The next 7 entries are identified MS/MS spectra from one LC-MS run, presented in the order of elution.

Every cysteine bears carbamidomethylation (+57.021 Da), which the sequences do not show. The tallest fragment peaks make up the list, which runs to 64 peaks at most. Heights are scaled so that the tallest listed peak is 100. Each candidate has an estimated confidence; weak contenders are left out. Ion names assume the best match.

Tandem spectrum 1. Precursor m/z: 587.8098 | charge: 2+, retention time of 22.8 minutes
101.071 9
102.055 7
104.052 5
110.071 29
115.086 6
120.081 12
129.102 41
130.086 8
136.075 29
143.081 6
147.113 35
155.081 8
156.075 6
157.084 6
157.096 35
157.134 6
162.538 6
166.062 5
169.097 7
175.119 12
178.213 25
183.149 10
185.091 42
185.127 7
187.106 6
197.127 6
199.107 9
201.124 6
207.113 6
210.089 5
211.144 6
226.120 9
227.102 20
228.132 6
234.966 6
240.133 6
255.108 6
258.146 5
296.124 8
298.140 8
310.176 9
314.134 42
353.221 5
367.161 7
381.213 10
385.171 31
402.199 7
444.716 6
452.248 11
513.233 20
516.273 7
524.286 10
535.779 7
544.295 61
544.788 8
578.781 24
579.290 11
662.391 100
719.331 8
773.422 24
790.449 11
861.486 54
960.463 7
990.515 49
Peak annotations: {"101.07": "immonium Q", "102.06": "immonium E", "115.09": "int(AA-CO)", "129.10": "y1-H2O+", "130.09": "y1-NH3+", "136.08": "immonium Y", "143.08": "int(AA)", "147.11": "y1+", "157.10": "a2+", "157.13": "int(IA-CO)", "183.15": "int(PI-CO)", "185.09": "b2+", "185.13": "int(IA)", "199.11": "int(PE-CO)", "211.14": "int(PI)", "226.12": "int(QP)", "227.10": "int(PE)", "296.12": "b3-H2O+", "298.14": "int(PEA)", "310.18": "y2+", "314.13": "b3+", "353.22": "int(PIAA)", "367.16": "b4-H2O+", "381.21": "y3+", "385.17": "b4+", "452.25": "y4+", "513.23": "b5+", "535.78": "y10-NH3++", "544.30": "y10++", "544.79": "y10++ iso1", "579.29": "prec-NH3++", "662.39": "y6+", "773.42": "y7-NH3+", "790.45": "y7+", "861.49": "y8+", "990.52": "y9+"}
Proposed sequence: SPEAQPIAAYK
ID confidence: 0.99
Molecular formula: C53H83N13O17

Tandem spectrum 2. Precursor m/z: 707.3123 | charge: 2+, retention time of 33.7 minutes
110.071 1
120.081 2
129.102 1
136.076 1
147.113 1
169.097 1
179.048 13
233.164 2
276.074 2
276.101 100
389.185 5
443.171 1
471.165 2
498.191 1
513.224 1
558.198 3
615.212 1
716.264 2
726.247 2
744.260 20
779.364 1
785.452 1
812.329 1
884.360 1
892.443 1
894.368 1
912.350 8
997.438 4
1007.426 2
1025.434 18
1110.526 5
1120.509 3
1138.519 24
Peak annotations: {"110.07": "immonium H", "169.10": "int(PA)", "179.05": "y1+", "276.10": "y2+", "389.19": "y3+", "443.17": "a4+", "471.17": "b4+", "513.22": "b10++", "558.20": "b5+", "716.26": "a7+", "726.25": "b7-H2O+", "744.26": "b7+", "884.36": "a9+", "912.35": "b9+", "997.44": "a10+", "1007.43": "b10-H2O+", "1025.43": "b10+", "1110.53": "a11+", "1120.51": "b11-H2O+", "1138.52": "b11+"}
Proposed sequence: MDSHSGEPALLPC
ID confidence: 0.99
Molecular formula: C58H92N16O21S2

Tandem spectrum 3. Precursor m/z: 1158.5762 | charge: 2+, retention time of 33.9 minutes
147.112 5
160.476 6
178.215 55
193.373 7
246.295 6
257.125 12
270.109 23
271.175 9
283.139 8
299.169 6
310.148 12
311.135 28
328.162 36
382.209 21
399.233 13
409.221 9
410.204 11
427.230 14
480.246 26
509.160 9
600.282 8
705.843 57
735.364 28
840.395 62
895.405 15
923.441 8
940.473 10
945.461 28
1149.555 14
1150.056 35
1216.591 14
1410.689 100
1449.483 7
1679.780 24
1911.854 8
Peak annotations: {"147.11": "y1+", "257.13": "b3+", "270.11": "int(PGD)", "299.17": "int(GAAV)", "310.15": "b4-H2O+", "311.14": "b4-NH3+", "328.16": "b4+", "399.23": "a5+", "409.22": "b5-H2O+", "410.20": "b5-NH3+", "427.23": "b5+", "480.25": "int(PLPGD)", "705.84": "y12++", "735.36": "y6+", "840.40": "y15++", "895.41": "y7+", "945.46": "y17++", "1149.56": "prec-H2O++", "1150.06": "prec-NH3++", "1216.59": "y10+", "1410.69": "y12+", "1679.78": "y15+"}
Proposed sequence: QGAAVPLPGDPPHALCPAYQEK
ID confidence: 0.90
Molecular formula: C103H158N28O31S

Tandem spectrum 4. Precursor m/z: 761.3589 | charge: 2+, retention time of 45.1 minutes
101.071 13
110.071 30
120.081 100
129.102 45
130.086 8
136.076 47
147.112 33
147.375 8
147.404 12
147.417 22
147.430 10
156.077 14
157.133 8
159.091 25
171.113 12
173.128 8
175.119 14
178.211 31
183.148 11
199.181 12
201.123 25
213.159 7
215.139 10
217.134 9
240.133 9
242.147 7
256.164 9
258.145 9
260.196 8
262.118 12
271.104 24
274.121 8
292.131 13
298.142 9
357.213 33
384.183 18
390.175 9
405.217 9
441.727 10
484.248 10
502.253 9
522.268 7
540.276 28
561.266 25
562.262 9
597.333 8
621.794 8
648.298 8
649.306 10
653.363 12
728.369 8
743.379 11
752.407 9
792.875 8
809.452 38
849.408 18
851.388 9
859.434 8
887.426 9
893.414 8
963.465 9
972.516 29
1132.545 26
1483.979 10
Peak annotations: {"101.07": "immonium Q", "110.07": "immonium H", "120.08": "immonium F", "136.08": "immonium Y", "156.08": "y1+", "171.11": "int(LG)", "213.16": "int(VL)", "262.12": "b2+", "271.10": "y2+", "384.18": "y3+", "390.18": "b3+", "522.27": "y5-H2O+", "540.28": "y5+", "621.79": "y11-H2O++", "653.36": "y6+", "809.45": "y8+", "972.52": "y9+", "1132.55": "y10+"}
Proposed sequence: FNQCYGVLGVLDH
ID confidence: 0.99
Molecular formula: C68H100N18O20S

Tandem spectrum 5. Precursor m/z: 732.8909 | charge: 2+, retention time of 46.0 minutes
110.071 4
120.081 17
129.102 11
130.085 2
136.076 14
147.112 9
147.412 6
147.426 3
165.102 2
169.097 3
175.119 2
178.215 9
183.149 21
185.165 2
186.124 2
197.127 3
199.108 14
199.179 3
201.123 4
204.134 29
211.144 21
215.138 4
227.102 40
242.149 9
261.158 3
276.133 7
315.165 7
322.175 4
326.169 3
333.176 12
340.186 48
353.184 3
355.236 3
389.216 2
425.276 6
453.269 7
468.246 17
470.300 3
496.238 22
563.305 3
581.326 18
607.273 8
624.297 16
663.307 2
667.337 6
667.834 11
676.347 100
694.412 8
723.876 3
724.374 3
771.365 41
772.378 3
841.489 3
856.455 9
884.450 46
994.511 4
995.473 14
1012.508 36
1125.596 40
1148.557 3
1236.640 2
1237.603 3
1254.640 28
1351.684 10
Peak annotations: {"120.08": "immonium F", "129.10": "y1-H2O+", "130.09": "y1-NH3+", "136.08": "immonium Y", "147.11": "y1+", "183.15": "a2+", "186.12": "y2-H2O+", "199.11": "int(PE-CO)", "204.13": "y2+", "211.14": "b2+", "227.10": "int(PE)", "242.15": "int(LQ)", "261.16": "int(LF)", "276.13": "int(FQ)", "315.17": "y3-H2O+", "322.18": "b3-H2O+", "333.18": "y3+", "340.19": "b3+", "355.24": "int(LQL)", "389.22": "int(QLF)", "425.28": "a4+", "453.27": "b4+", "468.25": "int(PELQ)", "496.24": "y4+", "563.31": "y9++", "581.33": "b5+", "607.27": "y5-NH3+", "624.30": "y5+", "667.34": "y11-H2O++", "667.83": "y11-NH3++", "676.35": "y11++", "694.41": "b6+", "724.37": "prec-NH3++", "771.37": "y6+", "772.38": "y6+ iso1", "884.45": "y7+", "995.47": "y8-NH3+", "1012.51": "y8+", "1125.60": "y9+", "1237.60": "y10-NH3+", "1254.64": "y10+", "1351.68": "y11+"}
Proposed sequence: LPELQLFQYEGK
ID confidence: 0.99
Molecular formula: C69H105N15O20

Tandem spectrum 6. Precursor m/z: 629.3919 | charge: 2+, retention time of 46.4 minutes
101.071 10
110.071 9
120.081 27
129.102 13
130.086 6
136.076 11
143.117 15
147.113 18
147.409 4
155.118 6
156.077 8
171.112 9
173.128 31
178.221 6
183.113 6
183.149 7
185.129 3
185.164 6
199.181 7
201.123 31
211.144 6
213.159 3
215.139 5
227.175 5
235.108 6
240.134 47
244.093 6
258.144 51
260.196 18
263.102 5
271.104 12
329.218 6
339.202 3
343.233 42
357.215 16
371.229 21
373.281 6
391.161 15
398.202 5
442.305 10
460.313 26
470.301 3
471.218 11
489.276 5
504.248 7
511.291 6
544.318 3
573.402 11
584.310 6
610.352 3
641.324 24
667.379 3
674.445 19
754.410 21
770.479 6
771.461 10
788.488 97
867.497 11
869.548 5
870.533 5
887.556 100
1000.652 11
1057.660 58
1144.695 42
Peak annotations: {"129.10": "y1-H2O+", "130.09": "y1-NH3+", "143.12": "int(GL-CO)", "147.11": "y1+", "171.11": "int(GL)", "173.13": "a2+", "183.11": "b2-H2O+", "185.16": "int(LV-CO)", "199.18": "int(IL-CO)", "201.12": "b2+", "213.16": "int(LV)", "215.14": "int(TI)", "227.18": "int(IL)", "240.13": "b3-H2O+", "258.14": "b3+", "260.20": "y2+", "343.23": "a4+", "357.22": "int(SGLV)", "371.23": "b4+", "373.28": "y3+", "442.31": "y4-H2O+", "460.31": "y4+", "470.30": "b5+", "573.40": "y5+", "667.38": "b7-H2O+", "674.45": "y6+", "770.48": "y7-H2O+", "771.46": "y7-NH3+", "788.49": "y7+", "867.50": "b9-H2O+", "869.55": "y8-H2O+", "870.53": "y8-NH3+", "887.56": "y8+", "1057.66": "y10+", "1144.70": "y11+"}
Proposed sequence: LSGLVNTISILK
ID confidence: 0.99
Molecular formula: C57H104N14O17

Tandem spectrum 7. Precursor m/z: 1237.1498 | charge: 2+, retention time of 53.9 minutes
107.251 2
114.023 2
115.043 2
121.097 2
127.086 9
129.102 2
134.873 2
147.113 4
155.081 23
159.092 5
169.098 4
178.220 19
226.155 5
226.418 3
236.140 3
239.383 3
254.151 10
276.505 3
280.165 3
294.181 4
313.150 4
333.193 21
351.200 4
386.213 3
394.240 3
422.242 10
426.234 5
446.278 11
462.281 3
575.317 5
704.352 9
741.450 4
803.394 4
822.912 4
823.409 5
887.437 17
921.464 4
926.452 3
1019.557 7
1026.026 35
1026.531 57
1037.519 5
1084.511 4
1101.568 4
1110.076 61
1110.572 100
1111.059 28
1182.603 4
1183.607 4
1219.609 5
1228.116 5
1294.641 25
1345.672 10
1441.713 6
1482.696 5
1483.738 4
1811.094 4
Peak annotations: {"127.09": "a2+", "129.10": "y1-H2O+", "147.11": "y1+", "155.08": "b2+", "159.09": "immonium W", "169.10": "int(PA)", "226.16": "a3+", "236.14": "b3-H2O+", "254.15": "b3+", "294.18": "int(PVP)", "333.19": "y2+", "351.20": "b4+", "394.24": "a5+", "422.24": "b5+", "446.28": "y3+", "575.32": "y4+", "704.35": "y5+", "1019.56": "y8+", "1026.03": "y17++", "1026.53": "y17++ iso1", "1101.57": "y19-NH3++", "1110.08": "y19++", "1110.57": "y19++ iso1", "1111.06": "y19++ iso2", "1182.60": "y9+", "1183.61": "y9+ iso1", "1228.12": "prec-NH3++", "1345.67": "y10+"}
Proposed sequence: GPVPAPLTSGLHYYTTLEELWK at M+1
ID confidence: 0.99
Molecular formula: C117H174N26O33

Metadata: Sample details: run type: standard; material: synthetic tryptic peptide pool. Tandem mass spectra were obtained on Orbitrap Fusion ETD by means of HCD fragmentation. Origin: chemical peptide synthesis.